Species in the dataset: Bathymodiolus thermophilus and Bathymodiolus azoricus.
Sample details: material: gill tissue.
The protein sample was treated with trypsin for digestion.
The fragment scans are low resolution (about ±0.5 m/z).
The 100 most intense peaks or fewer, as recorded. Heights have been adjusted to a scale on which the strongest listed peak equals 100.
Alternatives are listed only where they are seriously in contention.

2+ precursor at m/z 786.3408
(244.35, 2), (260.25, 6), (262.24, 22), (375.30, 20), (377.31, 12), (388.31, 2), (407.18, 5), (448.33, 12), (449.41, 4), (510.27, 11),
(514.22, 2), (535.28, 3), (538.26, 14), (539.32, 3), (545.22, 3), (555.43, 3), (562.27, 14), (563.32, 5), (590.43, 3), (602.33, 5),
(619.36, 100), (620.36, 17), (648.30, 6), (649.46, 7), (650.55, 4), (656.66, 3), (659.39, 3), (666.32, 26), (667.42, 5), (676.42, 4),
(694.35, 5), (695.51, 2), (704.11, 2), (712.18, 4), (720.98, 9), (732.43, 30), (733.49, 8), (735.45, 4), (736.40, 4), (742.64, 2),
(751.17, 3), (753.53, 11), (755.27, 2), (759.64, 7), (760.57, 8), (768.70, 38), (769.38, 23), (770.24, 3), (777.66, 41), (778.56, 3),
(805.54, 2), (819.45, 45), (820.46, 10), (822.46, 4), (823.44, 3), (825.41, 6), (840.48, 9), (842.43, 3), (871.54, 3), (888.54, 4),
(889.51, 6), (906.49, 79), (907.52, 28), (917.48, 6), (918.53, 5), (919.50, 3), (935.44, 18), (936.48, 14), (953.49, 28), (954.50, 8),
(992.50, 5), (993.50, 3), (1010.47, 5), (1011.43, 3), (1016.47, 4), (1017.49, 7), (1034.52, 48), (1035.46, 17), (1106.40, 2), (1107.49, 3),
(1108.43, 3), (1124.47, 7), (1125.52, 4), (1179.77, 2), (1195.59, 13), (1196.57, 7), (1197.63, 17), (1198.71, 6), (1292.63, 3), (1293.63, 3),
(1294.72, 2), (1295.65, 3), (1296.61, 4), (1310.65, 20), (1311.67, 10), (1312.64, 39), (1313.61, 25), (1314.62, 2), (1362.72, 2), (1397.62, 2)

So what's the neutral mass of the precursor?
1570.667 Da, from (m/z − 1.00728) × 2.

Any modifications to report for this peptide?
No reportable modification.

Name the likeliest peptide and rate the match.
MQDYQSSLGNADSR, 0.99

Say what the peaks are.
262.24 → y2
377.31 → y3
448.33 → y4
562.27 → y5
619.36 → y6
732.43 → y7
819.45 → y8
906.49 → y9
1034.52 → y10
1197.63 → y11
1312.64 → y12
720.98 → y13++
260.25 → b2
375.30 → b3
538.26 → b4
666.32 → b5
753.53 → b6
840.48 → b7
953.49 → b8
1010.47 → b9
1124.47 → b10
1195.59 → b11
1310.65 → b12
1397.62 → b13
602.33 → y6-NH3
888.54 → y9-H2O
889.51 → y9-NH3
1016.47 → y10-H2O
1017.49 → y10-NH3
1295.65 → y12-NH3
648.30 → b5-H2O
735.45 → b6-H2O
822.46 → b7-H2O
935.44 → b8-H2O
992.50 → b9-H2O
1107.49 → b10-NH3
1292.63 → b12-H2O
510.27 → a4
777.66 → p-H2O++
449.41 → y4 iso1
539.32 → b4 iso1
563.32 → y5 iso1
620.36 → y6 iso1
667.42 → b5 iso1
733.49 → y7 iso1
820.46 → y8 iso1
907.52 → y9 iso1
954.50 → b8 iso1
1011.43 → b9 iso1
1035.46 → y10 iso1
1125.52 → b10 iso1
1196.57 → b11 iso1
1198.71 → y11 iso1
1311.67 → b12 iso1
1313.61 → y12 iso1

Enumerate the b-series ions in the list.
b2, b3, b4, b5, b6, b7, b8, b9, b10, b11, b12 and b13.

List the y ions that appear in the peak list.
y2, y3, y4, y5, y6, y7, y8, y9, y10, y11, y12 and y13.

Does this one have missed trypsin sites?
Count: 0.

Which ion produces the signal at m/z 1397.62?
What appears at m/z 1397.62 is b13, namely the first 13 residues (MQDYQSSLGNADS), charge 1+.